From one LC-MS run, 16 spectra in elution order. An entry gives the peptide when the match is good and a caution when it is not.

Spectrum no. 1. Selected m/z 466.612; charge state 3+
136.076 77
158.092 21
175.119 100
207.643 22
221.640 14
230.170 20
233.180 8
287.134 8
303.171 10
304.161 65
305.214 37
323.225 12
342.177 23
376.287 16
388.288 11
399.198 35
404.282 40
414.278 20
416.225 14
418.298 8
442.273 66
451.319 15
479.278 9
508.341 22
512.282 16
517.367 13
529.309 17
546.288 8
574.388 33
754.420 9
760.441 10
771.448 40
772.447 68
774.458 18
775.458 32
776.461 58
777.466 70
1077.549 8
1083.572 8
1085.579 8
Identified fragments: 136.076 is immonium Y; 221.640 is b1²⁺; 303.171 is b2²⁺; 305.214 is tag ion; 342.177 is internal-ANVG; 414.278 is a1; 442.273 is b1; 451.319 is y1; 508.341 is y2; 775.458 is y5-NH3; 776.461 is y5-NH3 iso1
Suggested sequence: [+304.2071]-HYANVGK[+304.2071] picked at isotope +1 85%
PTMs: a TMTpro tag on the N-terminus and a TMTpro tag on K7
Elemental formula: C51[13C]14H103N13[15N]4O16
Monoisotopic mass: 1395.8120 Da
Bonds covered: 4 of 6

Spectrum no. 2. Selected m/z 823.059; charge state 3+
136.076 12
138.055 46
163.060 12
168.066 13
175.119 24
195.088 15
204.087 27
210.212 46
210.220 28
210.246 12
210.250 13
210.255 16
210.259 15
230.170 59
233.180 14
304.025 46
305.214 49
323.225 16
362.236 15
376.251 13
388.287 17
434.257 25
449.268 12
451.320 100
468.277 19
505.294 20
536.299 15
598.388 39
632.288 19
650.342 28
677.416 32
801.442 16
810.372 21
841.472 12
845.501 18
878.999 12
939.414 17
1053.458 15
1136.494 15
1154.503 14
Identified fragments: 136.076 is immonium Y; 305.214 is tag ion; 362.236 is b1; 449.268 is b2; 451.320 is y1; 536.299 is b3; 598.388 is y2; 650.342 is b4; 810.372 is b5; 841.472 is y4; 939.414 is b6; 1053.458 is b8; 1136.494 is b9-H2O; 1154.503 is b9
Suggested sequence: [+304.2071]-GSSNC[+57.0215]EGGTHGYNNEFK[+304.2071] picked at isotope +1 99%
PTMs: a TMTpro tag on the N-terminus, carbamidomethylation on C5 and a TMTpro tag on K17
Elemental formula: C91[13C]14H158N26[15N]4O36S
Monoisotopic mass: 2465.1527 Da
Bonds covered: 11 of 16

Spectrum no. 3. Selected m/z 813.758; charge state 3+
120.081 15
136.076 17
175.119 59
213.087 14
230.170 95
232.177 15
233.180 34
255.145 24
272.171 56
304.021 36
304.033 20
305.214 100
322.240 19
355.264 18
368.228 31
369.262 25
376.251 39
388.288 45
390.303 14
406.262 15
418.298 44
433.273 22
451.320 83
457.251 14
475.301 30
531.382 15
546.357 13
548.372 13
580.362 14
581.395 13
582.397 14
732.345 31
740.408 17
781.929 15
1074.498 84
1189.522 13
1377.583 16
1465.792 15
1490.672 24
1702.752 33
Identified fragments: 175.119 is y1; 255.145 is y2-NH3; 272.171 is y2; 305.214 is tag ion; 369.262 is b1²⁺; 475.301 is b3²⁺; 732.345 is y6; 740.408 is b9²⁺; 1074.498 is y10; 1189.522 is y11; 1377.583 is y13; 1490.672 is y14; 1702.752 is y16
Suggested sequence: [+304.2071]-K[+304.2071]PDLGMN[+0.9840]GGVETC[+57.0215]AQPR 99%
PTMs: a TMTpro tag on the N-terminus, a TMTpro tag on K1, deamidation on N7 and carbamidomethylation on C13
Elemental formula: C90[13C]14H173N25[15N]4O33S2
Monoisotopic mass: 2438.2543 Da
Bonds covered: 9 of 16

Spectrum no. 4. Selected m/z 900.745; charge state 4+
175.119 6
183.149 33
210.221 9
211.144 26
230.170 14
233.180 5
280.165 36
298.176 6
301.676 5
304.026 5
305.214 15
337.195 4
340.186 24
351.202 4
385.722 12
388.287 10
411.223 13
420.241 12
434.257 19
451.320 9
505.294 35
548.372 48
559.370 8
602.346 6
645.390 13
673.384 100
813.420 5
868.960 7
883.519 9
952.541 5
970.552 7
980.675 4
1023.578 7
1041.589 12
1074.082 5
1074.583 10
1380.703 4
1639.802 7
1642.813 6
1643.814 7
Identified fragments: 183.149 is internal-PI-CO; 211.144 is internal-PI; 280.165 is internal-PIS-H2O; 298.176 is internal-PIS; 305.214 is tag ion; 340.186 is internal-PLE; 411.223 is internal-APLE; 434.257 is b1; 451.320 is y1; 505.294 is b2; 548.372 is y2; 559.370 is y4²⁺; 602.346 is b3; 645.390 is y6²⁺; 673.384 is b4; 883.519 is b6; 952.541 is b7-H2O; 970.552 is b7; 980.675 is y3; 1023.578 is b8-H2O; 1041.589 is b8; 1074.082 is y15²⁺; 1074.583 is y15²⁺ iso1
Suggested sequence: [+304.2071]-EAPAPISAPLEAPGSATTEDVGDHK[+304.2071]PK[+304.2071] picked at isotope +2 99%
PTMs: a TMTpro tag on the N-terminus, a TMTpro tag on K25 and a TMTpro tag on K27
Elemental formula: C140[13C]21H260N34[15N]6O51
Monoisotopic mass: 3596.9508 Da
Bonds covered: 13 of 26

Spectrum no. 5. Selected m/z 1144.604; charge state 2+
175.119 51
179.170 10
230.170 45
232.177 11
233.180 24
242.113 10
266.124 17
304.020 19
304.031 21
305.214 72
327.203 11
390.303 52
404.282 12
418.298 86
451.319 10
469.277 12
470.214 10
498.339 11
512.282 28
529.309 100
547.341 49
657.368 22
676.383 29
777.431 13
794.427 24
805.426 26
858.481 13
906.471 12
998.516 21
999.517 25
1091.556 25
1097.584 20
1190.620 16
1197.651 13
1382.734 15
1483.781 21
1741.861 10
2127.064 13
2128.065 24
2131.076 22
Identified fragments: 175.119 is y1; 242.113 is internal-PGS; 266.124 is internal-HQ; 305.214 is tag ion; 327.203 is internal-QVV; 390.303 is a1; 418.298 is b1; 470.214 is internal-GFHQ; 512.282 is y5-NH3; 529.309 is y5; 547.341 is b2; 657.368 is y6; 676.383 is b3; 777.431 is a4; 794.427 is y7; 805.426 is b4; 906.471 is b5; 998.516 is y9; 999.517 is y9 iso1; 1091.556 is b7; 1097.584 is y10; 1190.620 is b8; 1741.861 is b13-NH3
Suggested sequence: [+304.2071]-LEEETGQVVGFHQPGSIR picked at isotope +1 99%
PTMs: a TMTpro tag on the N-terminus
Elemental formula: C94[13C]7H160N26[15N]2O32
Monoisotopic mass: 2286.1929 Da
Bonds covered: 12 of 17

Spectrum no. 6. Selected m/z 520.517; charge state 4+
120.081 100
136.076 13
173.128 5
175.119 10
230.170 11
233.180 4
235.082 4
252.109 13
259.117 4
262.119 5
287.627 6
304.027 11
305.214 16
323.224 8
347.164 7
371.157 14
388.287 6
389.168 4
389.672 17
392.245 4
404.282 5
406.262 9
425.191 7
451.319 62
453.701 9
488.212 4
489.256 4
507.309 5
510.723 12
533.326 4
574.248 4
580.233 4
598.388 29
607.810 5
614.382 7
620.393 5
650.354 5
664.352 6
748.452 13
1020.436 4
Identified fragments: 120.081 is immonium F; 235.082 is b2-NH3; 252.109 is b2; 259.117 is b4²⁺; 262.119 is internal-NF; 287.627 is b5²⁺; 305.214 is tag ion; 371.157 is b3-H2O; 389.168 is b3; 389.672 is b7²⁺; 425.191 is b8²⁺; 451.319 is y1; 453.701 is b9²⁺; 510.723 is b10²⁺; 574.248 is b5; 598.388 is y2; 1020.436 is b10
Suggested sequence: HNHQGFGAGNFNSLFK[+304.2071] 99%
PTMs: a TMTpro tag on K16
Elemental formula: C88[13C]7H136N26[15N]2O25
Monoisotopic mass: 2078.0407 Da
Bonds covered: 10 of 15

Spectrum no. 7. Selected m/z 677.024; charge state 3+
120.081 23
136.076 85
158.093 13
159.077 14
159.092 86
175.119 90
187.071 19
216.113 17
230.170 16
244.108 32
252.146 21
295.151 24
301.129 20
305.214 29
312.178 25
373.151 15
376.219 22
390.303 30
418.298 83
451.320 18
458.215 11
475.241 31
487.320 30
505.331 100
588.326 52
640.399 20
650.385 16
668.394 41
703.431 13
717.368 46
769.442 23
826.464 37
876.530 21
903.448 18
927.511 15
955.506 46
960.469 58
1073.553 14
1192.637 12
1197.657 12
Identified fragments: 136.076 is immonium Y; 158.093 is y1-NH3; 159.077 is internal-TG; 159.092 is immonium W; 175.119 is y1; 187.071 is internal-GE; 216.113 is internal-GW-CO; 244.108 is internal-GW; 295.151 is y2-NH3; 301.129 is internal-YH; 305.214 is tag ion; 312.178 is y2; 373.151 is internal-GWE; 390.303 is a1; 418.298 is b1; 458.215 is y3-NH3; 475.241 is y3; 487.320 is b2-H2O; 505.331 is b2; 588.326 is y4; 640.399 is a3; 650.385 is b3-H2O; 668.394 is b3; 717.368 is y5; 769.442 is b4; 826.464 is b5; 903.448 is y6; 927.511 is a6; 955.506 is b6; 960.469 is y7; 1073.553 is y8
Suggested sequence: [+304.2071]-ISYTGELGWELYHR picked at isotope +1 99%
PTMs: a TMTpro tag on the N-terminus
Elemental formula: C88[13C]7H139N21[15N]2O26
Monoisotopic mass: 2027.0437 Da
Bonds covered: 13 of 13

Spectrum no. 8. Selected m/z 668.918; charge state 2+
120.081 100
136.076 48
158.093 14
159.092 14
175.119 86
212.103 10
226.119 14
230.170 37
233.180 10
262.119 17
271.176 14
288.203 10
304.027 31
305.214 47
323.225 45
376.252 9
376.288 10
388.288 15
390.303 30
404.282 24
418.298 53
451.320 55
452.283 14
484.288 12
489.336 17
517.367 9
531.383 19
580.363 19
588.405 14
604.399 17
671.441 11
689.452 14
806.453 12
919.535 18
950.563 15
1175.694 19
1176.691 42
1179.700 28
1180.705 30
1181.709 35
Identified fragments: 120.081 is immonium F; 158.093 is y1-NH3; 175.119 is y1; 262.119 is internal-FN; 271.176 is y2-NH3; 288.203 is y2; 305.214 is tag ion; 390.303 is a1; 418.298 is b1; 484.288 is y4-NH3; 531.383 is b2; 588.405 is b3; 671.441 is b4-H2O; 689.452 is b4; 806.453 is y7; 919.535 is y8; 950.563 is b6
Suggested sequence: [+304.2071]-LIGTFNVIR 99%
PTMs: a TMTpro tag on the N-terminus
Elemental formula: C56[13C]7H106N14[15N]2O15
Monoisotopic mass: 1335.8199 Da
Bonds covered: 7 of 8
Peptide ends: one end was not made by the enzyme

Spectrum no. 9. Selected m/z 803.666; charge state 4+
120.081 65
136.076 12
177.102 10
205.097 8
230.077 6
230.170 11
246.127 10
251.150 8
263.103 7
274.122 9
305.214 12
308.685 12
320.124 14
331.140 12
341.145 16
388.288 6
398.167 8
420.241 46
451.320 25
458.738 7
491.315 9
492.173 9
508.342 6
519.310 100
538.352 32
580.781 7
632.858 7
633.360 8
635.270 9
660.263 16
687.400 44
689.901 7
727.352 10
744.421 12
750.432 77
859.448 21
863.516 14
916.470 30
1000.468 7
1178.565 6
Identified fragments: 120.081 is immonium F; 177.102 is internal-GF-CO; 205.097 is internal-GF; 230.077 is internal-GDG; 246.127 is internal-IC[+57.0215]-CO; 251.150 is internal-HL; 263.103 is internal-FD; 274.122 is internal-IC[+57.0215]; 305.214 is tag ion; 320.124 is internal-DGF; 341.145 is internal-PAGD; 398.167 is internal-PAGDG; 420.241 is b1; 451.320 is y1; 491.315 is a2; 519.310 is b2; 538.352 is y2; 687.400 is b4; 744.421 is b5; 750.432 is y4; 859.448 is b6; 863.516 is y5; 916.470 is b7; 1178.565 is b9
Suggested sequence: [+304.2071]-DVPAGDGFDAVIC[+57.0215]LGNSFAHLPDSK[+304.2071] picked at isotope +1 90%
PTMs: a TMTpro tag on the N-terminus, carbamidomethylation on C13 and a TMTpro tag on K25
Elemental formula: C130[13C]14H222N32[15N]4O44S
Monoisotopic mass: 3209.6312 Da
Bonds covered: 11 of 24

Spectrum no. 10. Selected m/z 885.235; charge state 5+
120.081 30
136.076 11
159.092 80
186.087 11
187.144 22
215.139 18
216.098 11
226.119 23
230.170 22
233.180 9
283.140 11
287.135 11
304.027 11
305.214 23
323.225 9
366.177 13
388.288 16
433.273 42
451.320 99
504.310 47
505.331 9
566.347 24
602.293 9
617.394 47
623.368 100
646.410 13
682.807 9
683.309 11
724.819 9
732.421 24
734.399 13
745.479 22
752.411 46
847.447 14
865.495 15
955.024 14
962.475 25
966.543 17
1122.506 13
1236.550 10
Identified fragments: 120.081 is immonium F; 159.092 is immonium W; 186.087 is internal-GQ; 187.144 is internal-TL-CO; 215.139 is internal-TL; 216.098 is internal-SQ; 226.119 is internal-PQ; 283.140 is internal-PQG; 287.135 is internal-QTG; 305.214 is tag ion; 433.273 is b1; 451.320 is y1; 504.310 is b2; 566.347 is y2; 602.293 is internal-PQGTFA; 617.394 is b3; 623.368 is y3; 732.421 is b4; 734.399 is y4-H2O; 752.411 is y4; 847.447 is b5; 865.495 is y5; 962.475 is b6; 966.543 is y6; 1122.506 is b7; 1236.550 is b8
Suggested sequence: [+304.2071]-QAIDDDC[+57.0215]NQTGQMTAGLLDWPQGTFASQVTLEGDK[+304.2071] picked at isotope +3 85%
PTMs: a TMTpro tag on the N-terminus, carbamidomethylation on C7 and a TMTpro tag on K35
Elemental formula: C176[13C]14H298N46[15N]4O66S2
Monoisotopic mass: 4418.1292 Da
Bonds covered: 14 of 34

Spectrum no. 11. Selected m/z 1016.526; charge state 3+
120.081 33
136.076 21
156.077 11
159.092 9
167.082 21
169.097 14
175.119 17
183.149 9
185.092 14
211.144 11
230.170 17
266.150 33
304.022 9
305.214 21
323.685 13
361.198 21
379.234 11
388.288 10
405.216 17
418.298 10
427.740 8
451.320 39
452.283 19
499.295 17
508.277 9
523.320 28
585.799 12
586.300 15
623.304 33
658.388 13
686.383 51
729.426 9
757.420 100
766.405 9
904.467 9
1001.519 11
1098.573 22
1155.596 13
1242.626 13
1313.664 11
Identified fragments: 120.081 is immonium F; 136.076 is immonium Y; 159.092 is immonium W; 167.082 is internal-PS-H2O; 169.097 is internal-AP; 175.119 is y1; 185.092 is internal-PS; 266.150 is internal-APP; 305.214 is tag ion; 361.198 is y2; 379.234 is internal-PPAL; 452.283 is b1; 508.277 is internal-PPALE; 523.320 is b2; 586.300 is y4-NH3; 623.304 is internal-PPALED; 658.388 is a3; 686.383 is b3; 729.426 is a4; 757.420 is b4; 904.467 is y7; 1001.519 is y8; 1098.573 is y9; 1155.596 is y10; 1242.626 is y11; 1313.664 is y12
Suggested sequence: [+304.2071]-FAYAPPALEDAPSVASGPPPFGLEWR picked at isotope +1 90%
PTMs: a TMTpro tag on the N-terminus
Elemental formula: C138[13C]7H209N31[15N]2O39
Monoisotopic mass: 3045.5561 Da
Bonds covered: 12 of 25

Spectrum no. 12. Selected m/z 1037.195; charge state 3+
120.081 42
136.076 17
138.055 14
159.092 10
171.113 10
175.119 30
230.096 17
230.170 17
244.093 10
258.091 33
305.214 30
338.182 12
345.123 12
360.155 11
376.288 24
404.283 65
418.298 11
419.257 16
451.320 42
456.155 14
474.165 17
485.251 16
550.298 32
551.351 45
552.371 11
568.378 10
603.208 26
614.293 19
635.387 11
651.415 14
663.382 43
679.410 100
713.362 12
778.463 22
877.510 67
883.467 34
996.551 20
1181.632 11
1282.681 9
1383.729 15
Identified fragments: 120.081 is immonium F; 136.076 is immonium Y; 171.113 is internal-LG; 175.119 is y1; 230.096 is internal-PC[+57.0215]-CO; 258.091 is internal-PC[+57.0215]; 305.214 is tag ion; 338.182 is y2; 345.123 is internal-PC[+57.0215]S; 376.288 is a1; 404.283 is b1; 474.165 is internal-PC[+57.0215]SE; 485.251 is y3; 551.351 is b2; 603.208 is internal-PC[+57.0215]SEE; 614.293 is y4; 651.415 is a3; 679.410 is b3; 713.362 is y5; 877.510 is b5; 883.467 is y7; 996.551 is y8; 1181.632 is y10; 1282.681 is y11; 1383.729 is y12
Suggested sequence: [+304.2071]-VFQPTPC[+57.0215]SEEFVTTNALGLVEFYR picked at isotope +1 99%
PTMs: a TMTpro tag on the N-terminus and carbamidomethylation on C7
Elemental formula: C136[13C]7H215N31[15N]2O42S
Monoisotopic mass: 3107.5599 Da
Bonds covered: 14 of 23

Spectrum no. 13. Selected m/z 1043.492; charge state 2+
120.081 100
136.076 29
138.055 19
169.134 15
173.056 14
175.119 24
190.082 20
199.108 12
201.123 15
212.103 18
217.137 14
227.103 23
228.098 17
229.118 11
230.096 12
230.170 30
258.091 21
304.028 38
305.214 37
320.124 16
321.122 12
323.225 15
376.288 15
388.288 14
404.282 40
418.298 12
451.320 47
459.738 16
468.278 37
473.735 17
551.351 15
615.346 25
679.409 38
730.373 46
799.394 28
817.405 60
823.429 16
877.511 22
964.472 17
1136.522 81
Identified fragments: 120.081 is immonium F; 136.076 is immonium Y; 173.056 is y2-NH3; 190.082 is y2; 201.123 is internal-LS; 229.118 is internal-DL; 305.214 is tag ion; 320.124 is internal-FGD; 321.122 is y3; 468.278 is b1; 615.346 is b2; 730.373 is b3; 799.394 is b4-H2O; 817.405 is b4; 964.472 is b5; 1136.522 is b7
Suggested sequence: [+304.2071]-YFDSFGDLSSASAIMGN 99%
PTMs: a TMTpro tag on the N-terminus
Elemental formula: C86[13C]7H137N19[15N]2O31S
Monoisotopic mass: 2084.9686 Da
Bonds covered: 8 of 16
Peptide ends: one end was not made by the enzyme

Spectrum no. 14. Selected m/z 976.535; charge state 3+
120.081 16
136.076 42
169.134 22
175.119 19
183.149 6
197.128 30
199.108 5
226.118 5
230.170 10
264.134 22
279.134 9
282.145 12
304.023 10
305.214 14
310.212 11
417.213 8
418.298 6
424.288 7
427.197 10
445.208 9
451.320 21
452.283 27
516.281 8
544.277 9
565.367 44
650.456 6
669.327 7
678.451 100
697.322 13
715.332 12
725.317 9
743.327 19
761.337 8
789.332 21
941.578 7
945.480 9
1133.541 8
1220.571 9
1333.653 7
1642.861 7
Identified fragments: 120.081 is immonium F; 136.076 is immonium Y; 169.134 is internal-VP-CO; 175.119 is y1; 197.128 is internal-VP; 264.134 is internal-PPS-H2O; 282.145 is internal-PPS; 305.214 is tag ion; 310.212 is internal-PVI; 424.288 is a1; 445.208 is internal-PPSY; 452.283 is b1; 544.277 is internal-PPSYV; 565.367 is b2; 650.456 is a3; 678.451 is b3; 941.578 is b6-H2O; 1133.541 is y11-CH4SO; 1220.571 is y12-CH4SO; 1333.653 is y13-CH4SO; 1642.861 is y16-CH4SO
Suggested sequence: [+304.2071]-FILPPSYVPVILSGM[+15.9949]GGPMTFIDR 25%; alternatively [+304.2071]-FILPPSYVPVILSGMGGPM[+15.9949]TFIDR 20%
These differ only in where the modification sits.

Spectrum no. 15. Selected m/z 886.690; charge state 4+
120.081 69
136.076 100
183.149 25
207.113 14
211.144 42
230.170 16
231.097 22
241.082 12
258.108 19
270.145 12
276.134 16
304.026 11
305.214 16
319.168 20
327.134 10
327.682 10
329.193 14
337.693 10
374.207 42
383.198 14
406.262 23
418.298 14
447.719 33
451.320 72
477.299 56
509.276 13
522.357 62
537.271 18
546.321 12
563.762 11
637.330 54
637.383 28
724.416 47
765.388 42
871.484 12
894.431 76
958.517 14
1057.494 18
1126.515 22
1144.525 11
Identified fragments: 120.081 is immonium F; 136.076 is immonium Y; 183.149 is internal-PL-CO; 211.144 is internal-PL; 231.097 is internal-TE; 258.108 is internal-QE; 276.134 is internal-FQ; 305.214 is tag ion; 327.134 is internal-YY; 374.207 is internal-PLY; 406.262 is b1; 451.320 is y1; 477.299 is b2; 522.357 is y2; 537.271 is internal-PLYY; 637.330 is b3; 637.383 is y3; 724.416 is y4; 765.388 is b4; 871.484 is y5; 894.431 is b5; 958.517 is y6; 1057.494 is b6; 1126.515 is b7-H2O; 1144.525 is b7
Suggested sequence: [+304.2071]-TAC[+57.0215]QEYSVTEFQPLYYVAESFSDAK[+304.2071] picked at isotope +2 99%
PTMs: a TMTpro tag on the N-terminus, carbamidomethylation on C3 and a TMTpro tag on K25
Elemental formula: C148[13C]14H239N31[15N]4O51S
Monoisotopic mass: 3540.7256 Da
Bonds covered: 13 of 24

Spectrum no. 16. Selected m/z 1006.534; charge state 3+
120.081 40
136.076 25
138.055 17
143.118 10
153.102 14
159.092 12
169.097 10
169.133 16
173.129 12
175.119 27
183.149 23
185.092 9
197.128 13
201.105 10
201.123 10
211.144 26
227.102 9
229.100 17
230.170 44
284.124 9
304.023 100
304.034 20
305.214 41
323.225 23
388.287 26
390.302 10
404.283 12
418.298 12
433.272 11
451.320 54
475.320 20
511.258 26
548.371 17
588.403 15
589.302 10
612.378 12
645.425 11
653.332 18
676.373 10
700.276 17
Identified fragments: 120.081 is immonium F; 136.076 is immonium Y; 305.214 is tag ion; 511.258 is b6²⁺; 589.302 is b8²⁺; 653.332 is b9²⁺; 676.373 is b3
Suggested sequence: [+304.2071]-YAHMVDVGQVGVNVPIPVPLPMFSF 50%

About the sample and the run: The sample comes from Rattus norvegicus. Male Wistar rats were fed the direct thyroid toxicant propylthiouracil or the indirect toxicant phenytoin at two doses for 2 or 4 weeks, or 4 weeks plus 2 weeks recovery, with vehicle-diet controls, to study thyroid toxicity by multi-omics. Liver and thyroid proteomes were measured in TMTpro 16-plex mixes, each combining treatment groups, controls and a pooled reference. The runs here are the two fractions of one liver TMT mix. Sample conditions: strain: Wistar (RjHan:WI), male; material: liver; fraction: 2. The digesting enzyme was trypsin. Fragment spectra were generated by HCD and measured on Q Exactive HF.